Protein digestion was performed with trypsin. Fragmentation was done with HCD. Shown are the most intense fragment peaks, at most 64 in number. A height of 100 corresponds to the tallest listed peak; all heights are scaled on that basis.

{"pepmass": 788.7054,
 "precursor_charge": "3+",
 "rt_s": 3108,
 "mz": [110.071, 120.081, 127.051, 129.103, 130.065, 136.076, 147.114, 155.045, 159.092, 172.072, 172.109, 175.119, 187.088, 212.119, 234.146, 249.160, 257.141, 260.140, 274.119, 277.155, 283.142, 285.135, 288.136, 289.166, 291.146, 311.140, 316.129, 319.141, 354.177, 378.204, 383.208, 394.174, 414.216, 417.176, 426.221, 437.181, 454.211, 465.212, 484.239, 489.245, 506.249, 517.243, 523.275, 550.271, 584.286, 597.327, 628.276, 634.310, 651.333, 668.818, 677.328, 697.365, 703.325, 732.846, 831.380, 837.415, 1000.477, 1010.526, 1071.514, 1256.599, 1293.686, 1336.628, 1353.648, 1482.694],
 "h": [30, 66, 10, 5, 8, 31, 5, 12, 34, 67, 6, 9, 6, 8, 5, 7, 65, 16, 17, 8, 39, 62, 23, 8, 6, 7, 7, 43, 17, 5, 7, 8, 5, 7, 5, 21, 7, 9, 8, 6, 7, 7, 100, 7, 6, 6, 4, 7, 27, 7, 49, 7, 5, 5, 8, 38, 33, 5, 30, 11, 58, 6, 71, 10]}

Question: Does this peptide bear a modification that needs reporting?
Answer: The answer is no.

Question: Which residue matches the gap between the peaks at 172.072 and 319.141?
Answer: Difference 147.069, in line with phenylalanine (F) (residue mass 147.068).

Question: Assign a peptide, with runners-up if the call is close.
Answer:
* GNFYLTWEPGQAYWQPHNR - 99%

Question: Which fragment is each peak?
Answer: 523.28 -> y4, 1353.65 -> y11, 172.07 -> b2, 120.08 -> imm(F), 677.33 -> y11²⁺, 319.14 -> b3, 283.14 -> int. PGQ, 837.42 -> y6, 159.09 -> imm(W), 1000.48 -> y7, 136.08 -> imm(Y), 1071.51 -> y8, 110.07 -> imm(H), 651.33 -> y5, 288.14 -> int. TW, 354.18 -> int. PGQA, 260.14 -> int. TW-CO, 155.05 -> b2-NH3, 1256.60 -> y10, 1482.69 -> y12, 175.12 -> y1, 289.17 -> y2, 277.16 -> int. YL, 506.25 -> y4-NH3, 316.13 -> int. WE, 249.16 -> int. YL-CO, 311.14 -> int. FY, 668.82 -> y11-NH3²⁺, 417.18 -> int. TWE, 634.31 -> y5-NH3, 517.24 -> int. PGQAY, 291.15 -> a3, 1336.63 -> y11-NH3, 378.20 -> int. YLT, 426.22 -> y3, 732.85 -> y12-H2O²⁺, 703.33 -> int. PGQAYW

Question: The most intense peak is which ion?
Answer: m/z 523.275 = y4; the last 4 residues (PHNR), charge 1+.